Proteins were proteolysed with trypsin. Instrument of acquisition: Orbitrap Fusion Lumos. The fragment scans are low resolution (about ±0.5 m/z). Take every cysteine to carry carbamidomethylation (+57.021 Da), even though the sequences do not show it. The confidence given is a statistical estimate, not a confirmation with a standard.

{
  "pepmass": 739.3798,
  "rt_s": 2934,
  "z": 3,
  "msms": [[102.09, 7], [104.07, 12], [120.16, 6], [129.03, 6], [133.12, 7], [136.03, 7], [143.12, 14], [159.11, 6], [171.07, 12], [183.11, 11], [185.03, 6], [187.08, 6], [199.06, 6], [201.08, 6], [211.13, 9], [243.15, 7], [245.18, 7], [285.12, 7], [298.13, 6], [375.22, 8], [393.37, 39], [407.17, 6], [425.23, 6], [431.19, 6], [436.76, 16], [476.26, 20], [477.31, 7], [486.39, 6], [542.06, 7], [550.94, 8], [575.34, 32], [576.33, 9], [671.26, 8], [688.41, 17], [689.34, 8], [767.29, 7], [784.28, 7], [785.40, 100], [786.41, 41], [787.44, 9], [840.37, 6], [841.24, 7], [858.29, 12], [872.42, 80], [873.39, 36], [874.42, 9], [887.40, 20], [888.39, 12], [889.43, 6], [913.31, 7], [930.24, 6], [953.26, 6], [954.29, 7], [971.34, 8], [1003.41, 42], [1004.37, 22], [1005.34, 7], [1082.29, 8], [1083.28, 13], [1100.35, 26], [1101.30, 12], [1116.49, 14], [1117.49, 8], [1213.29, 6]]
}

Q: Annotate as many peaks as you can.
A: 375.22 -> y3 | 476.26 -> y4 | 575.34 -> y5 | 688.41 -> y6 | 785.40 -> y7 | 393.37 -> y7++ | 872.42 -> y8 | 436.76 -> y8++ | 1003.41 -> y9 | 1116.49 -> y10 | 171.07 -> b2 | 285.12 -> b3 | 858.29 -> b9 | 971.34 -> b10 | 486.39 -> b10++ | 1100.35 -> b11 | 784.28 -> b8-NH3 | 840.37 -> b9-H2O | 841.24 -> b9-NH3 | 954.29 -> b10-NH3 | 143.12 -> a2 or b3++ | 104.07 -> imm. M | 576.33 -> y5 13C | 689.34 -> y6 13C | 786.41 -> y7 13C | 873.39 -> y8 13C | 1004.37 -> y9 13C | 1101.30 -> b11 13C | 1117.49 -> y10 13C

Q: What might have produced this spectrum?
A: AVNTNGDEGLELMSPIVTISR
P(correct): 99%

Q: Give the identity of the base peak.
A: The ion observed at m/z 785.40 is y7. It represents the last 7 residues (PIVTISR), charge 1+.

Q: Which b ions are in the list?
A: b2, b3, b9, b10 and b11.

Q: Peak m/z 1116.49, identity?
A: m/z 1116.49 is due to y10, that is, the last 10 residues (LMSPIVTISR), charge 1+.